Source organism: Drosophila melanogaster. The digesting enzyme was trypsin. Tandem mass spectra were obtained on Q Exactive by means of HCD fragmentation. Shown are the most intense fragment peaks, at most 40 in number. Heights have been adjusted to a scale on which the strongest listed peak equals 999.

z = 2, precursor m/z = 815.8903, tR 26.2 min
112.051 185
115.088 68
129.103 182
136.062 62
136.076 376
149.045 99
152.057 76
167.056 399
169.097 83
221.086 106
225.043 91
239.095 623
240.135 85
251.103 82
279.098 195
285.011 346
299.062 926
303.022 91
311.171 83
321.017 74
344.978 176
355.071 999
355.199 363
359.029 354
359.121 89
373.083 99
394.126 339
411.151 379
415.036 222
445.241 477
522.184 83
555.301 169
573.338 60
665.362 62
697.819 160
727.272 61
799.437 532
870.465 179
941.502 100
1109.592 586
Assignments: 445.24 (y4); 573.34 (y5); 799.44 (y7); 870.47 (y8); 941.50 (y9); 1109.59 (y11); 555.30 (y11 2+); 279.10 (b2); 394.13 (b3); 522.18 (b4); 129.10 (y1-H2O); 251.10 (a2); 240.14 (PAA internal); 311.17 (PAAA internal); 355.20 (PEK internal); 359.12 (DDQ internal); 136.08 (imm Y)
Candidate: YDDQPAAAPEKPSNK (near certain, 99%)
Mods: none | Precursor mass error: +1.6 ppm | Matched intensity: 41% | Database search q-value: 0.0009 | Measured neutral mass: 1629.766 Da